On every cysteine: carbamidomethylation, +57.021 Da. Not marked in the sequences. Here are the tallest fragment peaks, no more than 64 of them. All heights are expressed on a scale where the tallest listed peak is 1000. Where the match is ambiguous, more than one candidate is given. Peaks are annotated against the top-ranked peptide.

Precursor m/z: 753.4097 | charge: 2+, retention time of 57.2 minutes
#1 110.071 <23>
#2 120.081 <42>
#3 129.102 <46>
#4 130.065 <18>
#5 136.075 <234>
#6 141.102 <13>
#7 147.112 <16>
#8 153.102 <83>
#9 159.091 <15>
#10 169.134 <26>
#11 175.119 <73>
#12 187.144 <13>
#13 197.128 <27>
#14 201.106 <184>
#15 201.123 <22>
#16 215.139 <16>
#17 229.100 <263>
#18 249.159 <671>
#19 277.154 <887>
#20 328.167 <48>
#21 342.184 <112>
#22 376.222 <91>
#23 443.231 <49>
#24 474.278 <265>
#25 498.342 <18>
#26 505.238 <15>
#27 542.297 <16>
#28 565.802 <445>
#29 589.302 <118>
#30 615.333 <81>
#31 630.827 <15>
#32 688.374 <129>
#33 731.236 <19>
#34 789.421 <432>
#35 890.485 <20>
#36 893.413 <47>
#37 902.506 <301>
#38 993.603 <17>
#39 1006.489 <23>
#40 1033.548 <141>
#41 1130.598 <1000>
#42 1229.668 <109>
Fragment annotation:
1130.598  y9
277.154  b2
249.159  a2
565.802  y9^2
789.421  y6
902.506  y7
474.278  y3
229.100  int. PM
136.075  immonium Y
201.106  int. PM-CO
1033.548  y8
688.374  y5
589.302  y4
342.184  int. PMI
1229.668  y10
376.222  b3
615.333  y10^2
175.119  y1
443.231  int. PMIT
328.167  int. VPM
197.128  int. VP
169.134  int. VP-CO
201.123  int. TV
215.139  int. IT
542.297  int. PMITV
187.144  int. IT-CO
Leading candidate: YIVPMITVDGK(+114.04)R
Certainty: 99%
Also possible: nothing close
Modified residues: a diglycine remnant of ubiquitin on K11; Elemental formula: C67H112N18O19S; Calculated mass: 1504.8072 Da; Precursor mass error: -1.6 ppm; Share of listed intensity explained: 93%; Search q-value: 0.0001; Precursor neutral mass: 1504.805 Da; Order not fixed by the main ion series: Y1-I2, G10-K11

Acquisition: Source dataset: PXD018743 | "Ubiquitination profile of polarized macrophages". organism=Mus musculus. Experimental condition: material: macrophages; treatment: lipopolysaccharide; extract: K-ε-GG ubiquitin remnant peptide enrichment. Digestion of the proteins employed trypsin. Acquired on Q Exactive with HCD.